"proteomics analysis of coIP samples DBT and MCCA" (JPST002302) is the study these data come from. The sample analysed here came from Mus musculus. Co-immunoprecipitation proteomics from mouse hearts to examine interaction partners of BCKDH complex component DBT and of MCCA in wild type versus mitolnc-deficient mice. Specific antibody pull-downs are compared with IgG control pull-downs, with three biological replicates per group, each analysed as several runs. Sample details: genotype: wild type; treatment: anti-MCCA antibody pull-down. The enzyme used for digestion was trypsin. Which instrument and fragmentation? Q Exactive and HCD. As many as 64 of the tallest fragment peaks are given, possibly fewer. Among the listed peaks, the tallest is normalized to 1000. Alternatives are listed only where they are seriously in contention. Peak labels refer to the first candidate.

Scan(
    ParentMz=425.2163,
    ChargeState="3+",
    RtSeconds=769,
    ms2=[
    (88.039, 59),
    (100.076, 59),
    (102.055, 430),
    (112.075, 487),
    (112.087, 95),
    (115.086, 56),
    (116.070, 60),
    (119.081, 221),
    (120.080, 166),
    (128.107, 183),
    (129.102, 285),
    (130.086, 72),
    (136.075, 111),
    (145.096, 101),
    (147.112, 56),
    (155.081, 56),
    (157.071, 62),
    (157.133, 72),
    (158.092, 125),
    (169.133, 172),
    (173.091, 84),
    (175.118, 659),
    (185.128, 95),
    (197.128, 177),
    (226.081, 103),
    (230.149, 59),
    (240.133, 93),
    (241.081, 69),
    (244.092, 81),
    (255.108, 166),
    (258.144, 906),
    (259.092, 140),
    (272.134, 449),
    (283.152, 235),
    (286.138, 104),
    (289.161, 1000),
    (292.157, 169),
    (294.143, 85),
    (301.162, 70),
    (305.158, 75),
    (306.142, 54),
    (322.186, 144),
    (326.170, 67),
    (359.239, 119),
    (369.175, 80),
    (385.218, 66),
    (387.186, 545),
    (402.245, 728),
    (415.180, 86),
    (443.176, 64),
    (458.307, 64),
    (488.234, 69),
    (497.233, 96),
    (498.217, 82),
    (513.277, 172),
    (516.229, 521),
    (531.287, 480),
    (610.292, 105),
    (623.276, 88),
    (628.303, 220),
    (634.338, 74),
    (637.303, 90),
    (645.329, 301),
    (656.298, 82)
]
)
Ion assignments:
175.118: y1 +R
289.161: y2 +N
402.245: y3 +L
531.287: y4 +E
645.329: y5 +N
258.144: b2 +(fo)-TK
387.186: b3 +E
516.229: b4 +E
158.092: y1-NH3
272.134: y2-NH3
385.218: y3-NH3
513.277: y4-H2O
628.303: y5-NH3
240.133: b2-H2O
369.175: b3-H2O
498.217: b4-H2O
102.055: a1
230.149: a2
488.234: a4
226.081: internal-NE-H2O
241.081: internal-EE-H2O
244.092: internal-NE
259.092: internal-EE
112.087: imm(R-NH3)
Candidates, best first:
- (fo)-TKEEINELNR | low
- TK(fo)EEINELNR | very low
Source protein: Keratin, type II cuticular Hb5 (Krt85, Q9Z2T6); Protein positions: 335-344; Protein's organism: Mus musculus; Observed mass: 1272.627 Da